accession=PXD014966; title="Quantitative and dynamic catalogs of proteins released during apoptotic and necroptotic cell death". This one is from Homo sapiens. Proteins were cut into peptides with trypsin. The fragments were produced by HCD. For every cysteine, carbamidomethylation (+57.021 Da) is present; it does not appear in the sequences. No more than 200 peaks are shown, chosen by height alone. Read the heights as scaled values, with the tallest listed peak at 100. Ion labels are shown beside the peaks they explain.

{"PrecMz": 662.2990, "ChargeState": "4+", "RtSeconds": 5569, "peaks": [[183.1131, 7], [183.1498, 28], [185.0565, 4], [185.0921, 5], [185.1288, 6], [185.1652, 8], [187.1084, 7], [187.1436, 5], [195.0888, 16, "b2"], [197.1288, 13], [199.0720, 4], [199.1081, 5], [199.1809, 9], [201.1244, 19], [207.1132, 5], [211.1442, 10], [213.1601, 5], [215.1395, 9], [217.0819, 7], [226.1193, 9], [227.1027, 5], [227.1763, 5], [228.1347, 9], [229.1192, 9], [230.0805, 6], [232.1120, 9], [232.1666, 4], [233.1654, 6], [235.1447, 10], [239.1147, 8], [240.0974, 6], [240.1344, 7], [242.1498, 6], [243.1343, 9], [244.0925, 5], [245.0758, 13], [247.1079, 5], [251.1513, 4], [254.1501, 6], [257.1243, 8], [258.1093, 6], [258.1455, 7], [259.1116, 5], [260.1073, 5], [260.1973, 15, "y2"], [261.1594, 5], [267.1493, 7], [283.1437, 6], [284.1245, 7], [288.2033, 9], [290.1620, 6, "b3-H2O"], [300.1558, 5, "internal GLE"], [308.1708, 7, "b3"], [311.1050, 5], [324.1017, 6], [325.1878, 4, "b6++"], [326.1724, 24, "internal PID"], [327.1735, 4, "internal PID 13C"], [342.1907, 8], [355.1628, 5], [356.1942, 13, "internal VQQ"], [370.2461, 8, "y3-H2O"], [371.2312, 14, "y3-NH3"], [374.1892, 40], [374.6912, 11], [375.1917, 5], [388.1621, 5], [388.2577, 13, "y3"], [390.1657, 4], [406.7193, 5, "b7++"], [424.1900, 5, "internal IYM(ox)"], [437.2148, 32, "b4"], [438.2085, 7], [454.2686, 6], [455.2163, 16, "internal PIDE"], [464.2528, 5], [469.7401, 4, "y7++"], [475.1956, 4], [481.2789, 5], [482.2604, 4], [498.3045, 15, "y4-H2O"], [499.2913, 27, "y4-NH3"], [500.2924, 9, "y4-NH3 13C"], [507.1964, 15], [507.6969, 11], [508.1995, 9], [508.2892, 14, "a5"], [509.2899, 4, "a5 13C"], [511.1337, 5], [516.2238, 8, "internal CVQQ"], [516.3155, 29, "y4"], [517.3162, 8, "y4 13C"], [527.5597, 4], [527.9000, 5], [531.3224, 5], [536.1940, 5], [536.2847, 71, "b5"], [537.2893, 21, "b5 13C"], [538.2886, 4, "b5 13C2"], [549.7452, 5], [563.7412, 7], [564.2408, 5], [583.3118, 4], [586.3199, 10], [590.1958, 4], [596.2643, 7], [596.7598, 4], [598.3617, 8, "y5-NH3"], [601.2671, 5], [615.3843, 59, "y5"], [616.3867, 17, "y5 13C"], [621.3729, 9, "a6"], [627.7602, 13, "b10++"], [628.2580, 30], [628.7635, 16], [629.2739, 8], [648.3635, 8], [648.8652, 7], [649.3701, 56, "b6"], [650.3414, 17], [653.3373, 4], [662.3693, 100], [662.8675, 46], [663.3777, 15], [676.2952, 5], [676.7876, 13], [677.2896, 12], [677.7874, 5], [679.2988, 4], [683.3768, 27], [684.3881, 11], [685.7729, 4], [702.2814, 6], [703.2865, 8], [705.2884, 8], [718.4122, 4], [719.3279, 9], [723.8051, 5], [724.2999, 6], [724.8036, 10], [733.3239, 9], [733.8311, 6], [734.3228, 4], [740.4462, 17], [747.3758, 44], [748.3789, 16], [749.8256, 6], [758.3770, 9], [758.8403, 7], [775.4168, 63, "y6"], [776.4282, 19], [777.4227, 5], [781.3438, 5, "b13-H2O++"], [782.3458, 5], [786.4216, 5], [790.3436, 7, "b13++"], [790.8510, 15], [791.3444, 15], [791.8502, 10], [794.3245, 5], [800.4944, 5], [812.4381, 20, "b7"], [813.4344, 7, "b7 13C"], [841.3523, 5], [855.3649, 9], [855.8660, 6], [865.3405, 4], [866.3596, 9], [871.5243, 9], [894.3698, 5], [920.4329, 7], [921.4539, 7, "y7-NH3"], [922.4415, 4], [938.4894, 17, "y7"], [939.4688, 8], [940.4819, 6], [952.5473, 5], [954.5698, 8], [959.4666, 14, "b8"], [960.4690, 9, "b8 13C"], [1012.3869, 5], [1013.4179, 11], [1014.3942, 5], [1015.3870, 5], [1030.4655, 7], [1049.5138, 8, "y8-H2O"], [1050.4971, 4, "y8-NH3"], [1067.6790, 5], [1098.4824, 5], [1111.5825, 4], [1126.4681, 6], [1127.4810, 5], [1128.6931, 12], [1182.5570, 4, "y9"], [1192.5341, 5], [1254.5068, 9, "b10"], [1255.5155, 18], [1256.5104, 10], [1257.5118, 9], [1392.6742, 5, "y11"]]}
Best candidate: HGLEVIYM(ox)IEPIDEYCVQQLK + an iron(III) ion in place of three protons (+52.911 Da) (site open), 0.90
Taxon: Homo sapiens